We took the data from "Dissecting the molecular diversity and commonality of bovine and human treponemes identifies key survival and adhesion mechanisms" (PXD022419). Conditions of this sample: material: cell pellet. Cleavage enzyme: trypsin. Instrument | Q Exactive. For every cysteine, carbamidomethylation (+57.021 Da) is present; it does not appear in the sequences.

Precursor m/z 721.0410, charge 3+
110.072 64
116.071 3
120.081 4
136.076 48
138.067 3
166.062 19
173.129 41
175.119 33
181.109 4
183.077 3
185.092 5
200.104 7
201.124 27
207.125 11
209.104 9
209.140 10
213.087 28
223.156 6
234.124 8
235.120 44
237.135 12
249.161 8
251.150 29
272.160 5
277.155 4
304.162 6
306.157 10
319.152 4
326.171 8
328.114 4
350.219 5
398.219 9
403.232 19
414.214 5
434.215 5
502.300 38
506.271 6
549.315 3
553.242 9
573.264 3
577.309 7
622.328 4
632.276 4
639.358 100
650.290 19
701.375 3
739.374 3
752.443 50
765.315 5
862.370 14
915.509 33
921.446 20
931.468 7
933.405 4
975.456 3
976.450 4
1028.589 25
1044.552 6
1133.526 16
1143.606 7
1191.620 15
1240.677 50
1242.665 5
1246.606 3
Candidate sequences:
1) SLAPHAQTDPDLYLHVVER - secure, 99%
Modified residues: none; Formula: C96H149N27O30; Calculated monoisotopic mass: 2160.0964 Da; Cleavages seen: 14 of 18; Protein: 4-hydroxybutyryl-CoA dehydratase/vinylacetyl-CoA-Delta-isomerase (HMPREF9195_01869, A0AA87NQI7); Location: 158-176; Neutral mass: 2160.101 Da; Residues the ladder does not order: S1-L2, P4-H5, Q7-D9
Peak labels:
175.119	y1+
304.162	y2+
403.232	y3+
502.300	y4+
639.358	y5+
752.443	y6+
915.509	y7+
1028.589	y8+
1143.606	y9+
1240.677	y10+
201.124	b2+
272.160	b3+
506.271	b5+
577.309	b6+
921.446	b9+
1133.526	b11+
1246.606	b12+
622.328	y5-NH3+
173.129	a2+
549.315	a6+
181.109	internal-HA-CO
185.092	internal-DP-CO
200.104	internal-AQ
207.125	internal-PH-CO
209.104	internal-HA
209.140	internal-HV-CO
213.087	internal-DP
223.156	internal-LH-CO
235.120	internal-PH
237.135	internal-HV
249.161	internal-LY-CO
251.150	internal-LH
277.155	internal-LY
306.157	internal-APH
326.171	internal-PDL
328.114	internal-DPD
350.219	internal-LHV
414.214	internal-YLH
434.215	internal-PHAQ
650.290	internal-PHAQTD
739.374	internal-PDLYLH
110.072	imm(H)
136.076	imm(Y)